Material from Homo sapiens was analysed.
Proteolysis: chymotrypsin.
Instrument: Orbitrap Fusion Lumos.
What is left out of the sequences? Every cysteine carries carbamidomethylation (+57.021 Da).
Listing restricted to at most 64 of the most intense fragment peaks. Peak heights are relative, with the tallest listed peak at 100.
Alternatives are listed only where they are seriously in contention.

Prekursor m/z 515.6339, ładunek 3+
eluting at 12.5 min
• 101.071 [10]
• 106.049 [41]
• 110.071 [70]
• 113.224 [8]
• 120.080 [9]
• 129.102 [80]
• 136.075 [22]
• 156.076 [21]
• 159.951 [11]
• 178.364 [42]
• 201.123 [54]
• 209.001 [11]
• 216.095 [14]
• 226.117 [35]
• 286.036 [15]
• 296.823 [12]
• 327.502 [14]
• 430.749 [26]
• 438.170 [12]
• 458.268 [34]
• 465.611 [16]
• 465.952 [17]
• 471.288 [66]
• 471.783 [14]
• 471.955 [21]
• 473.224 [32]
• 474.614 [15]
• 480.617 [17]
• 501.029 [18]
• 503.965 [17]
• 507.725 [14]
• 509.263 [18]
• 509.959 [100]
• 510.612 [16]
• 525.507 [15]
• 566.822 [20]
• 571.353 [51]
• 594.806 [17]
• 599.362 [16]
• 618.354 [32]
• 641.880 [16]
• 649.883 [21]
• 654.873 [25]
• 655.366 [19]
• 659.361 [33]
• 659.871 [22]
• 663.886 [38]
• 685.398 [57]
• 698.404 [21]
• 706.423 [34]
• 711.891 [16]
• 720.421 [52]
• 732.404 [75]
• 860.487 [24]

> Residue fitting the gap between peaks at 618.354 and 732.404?
With a residue mass of 114.043, asparagine (N) matches the gap of 114.050.

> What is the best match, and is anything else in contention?
VRTTINKNARATLS - near certain

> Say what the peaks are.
{"y1": 106.049, "b2-17^2": 120.080, "y2-18": 201.123, "y8^2": 430.749, "b4": 458.268, "precursor-17^3": 509.959, "b5": 571.353, "y6": 618.354, "b12-18^2": 654.873, "b12-17^2": 655.366, "b12^2": 663.886, "b6": 685.398, "b13^2": 720.421, "y7": 732.404, "y8": 860.487}

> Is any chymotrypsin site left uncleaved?
1 in total, after L13.

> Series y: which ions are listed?
y1, y6, y7 and y8.

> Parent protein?
Large ribosomal subunit protein eL28 (RPL28, P46779), residues 78 to 91.